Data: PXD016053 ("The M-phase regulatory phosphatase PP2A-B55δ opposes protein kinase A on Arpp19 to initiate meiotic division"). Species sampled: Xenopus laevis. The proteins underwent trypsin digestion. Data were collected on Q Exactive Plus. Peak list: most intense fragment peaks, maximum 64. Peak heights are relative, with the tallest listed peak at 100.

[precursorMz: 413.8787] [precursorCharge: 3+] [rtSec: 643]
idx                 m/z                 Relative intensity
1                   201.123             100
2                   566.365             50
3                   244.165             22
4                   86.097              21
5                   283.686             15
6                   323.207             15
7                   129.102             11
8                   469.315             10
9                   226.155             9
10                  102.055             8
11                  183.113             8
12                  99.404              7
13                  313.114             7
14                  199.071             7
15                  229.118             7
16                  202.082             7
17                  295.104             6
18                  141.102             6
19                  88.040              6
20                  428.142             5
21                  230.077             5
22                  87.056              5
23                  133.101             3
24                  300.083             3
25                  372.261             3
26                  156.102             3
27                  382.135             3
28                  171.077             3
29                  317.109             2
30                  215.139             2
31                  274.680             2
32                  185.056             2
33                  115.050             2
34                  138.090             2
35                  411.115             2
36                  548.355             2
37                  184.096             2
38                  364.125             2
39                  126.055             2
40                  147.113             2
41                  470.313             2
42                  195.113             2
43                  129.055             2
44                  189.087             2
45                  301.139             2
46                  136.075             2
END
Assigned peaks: y1 147.113 | y2 244.165 | y3 372.261 | y4 469.315 | y5 566.365 | y5²⁺ 283.686 | b2 229.118 | y1-H2O 129.102 | y2-H2O 226.155 | a1 88.040 | a2 201.123 | int PP 195.113 | int SN 202.082 | int ND 230.077 | int SND 317.109 | int PPK 323.207 | imm(L/I) 86.097 | imm(N) 87.056 | imm(E) 102.055
What it could be: {"DLESNDPPKPK": "high"}
PTMs: none | Mass error: -0.0 ppm | Intensity explained: 77% | Bond coverage: 6 of 10 | Measured neutral mass: 1238.614 Da | Order taken from the database: D1-L2, E3-D6